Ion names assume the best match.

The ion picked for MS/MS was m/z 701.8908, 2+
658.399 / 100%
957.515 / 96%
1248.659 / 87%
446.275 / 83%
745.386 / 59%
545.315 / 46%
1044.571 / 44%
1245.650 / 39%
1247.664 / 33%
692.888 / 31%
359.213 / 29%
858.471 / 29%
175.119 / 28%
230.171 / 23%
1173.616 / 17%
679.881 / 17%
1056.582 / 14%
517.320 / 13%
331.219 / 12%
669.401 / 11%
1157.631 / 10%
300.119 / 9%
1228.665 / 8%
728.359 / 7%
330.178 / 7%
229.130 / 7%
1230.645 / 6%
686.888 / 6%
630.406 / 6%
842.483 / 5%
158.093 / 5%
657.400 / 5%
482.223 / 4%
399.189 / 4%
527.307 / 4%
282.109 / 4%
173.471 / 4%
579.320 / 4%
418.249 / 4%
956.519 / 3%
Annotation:
| m/z | ion |
|---|---|
| 175.119 | y1 |
| 446.275 | y4 |
| 745.386 | y7 |
| 858.471 | y8 |
| 1044.571 | y10 |
| 359.213 | b1 |
| 545.315 | b3 |
| 658.399 | b4 |
| 842.483 | b6 |
| 957.515 | b7 |
| 1056.582 | b8 |
| 1157.631 | b9 |
| 1228.665 | b10 |
| 158.093 | y1-NH3 |
| 229.130 | y2-NH3 |
| 330.178 | y3-NH3 |
| 728.359 | y7-NH3 |
| 527.307 | b3-H2O |
| 331.219 | a1 |
| 418.249 | a2 |
| 517.320 | a3 |
| 630.406 | a4 |
| 692.888 | prec-H2O++ |
| 282.109 | internal-PSD-H2O |
| 300.119 | internal-PSD |
| 399.189 | internal-PSDV |
| 230.171 | intact tag |
Assignment: [+229.1629]-ESVLPSDVTAR [very high]
Modified residues: a TMT 6/10/11-plex tag on the N-terminus
Chemical formula: C57[13C]4H104N15[15N]O21
Precursor error: +0.3 ppm
Cleavages seen: 8 of 10
Protein: transketolase (CHLRE_02g080200v5, A8IAN1)
Protein's organism: Chlamydomonas reinhardtii
Measured neutral mass: 1401.767 Da
Order taken from the database: S2-V3, P5-S6

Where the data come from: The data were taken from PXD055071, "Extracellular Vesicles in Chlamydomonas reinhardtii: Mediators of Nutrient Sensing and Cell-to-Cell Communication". The origin of the sample is Chlamydomonas reinhardtii. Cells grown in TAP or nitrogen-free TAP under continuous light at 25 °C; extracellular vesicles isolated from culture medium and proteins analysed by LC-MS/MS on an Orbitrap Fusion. Conditions of this sample: material: extracellular vesicles from culture medium. Enzyme used for proteolysis: trypsin. Peptides were fragmented with HCD and the spectra were recorded on Orbitrap Fusion.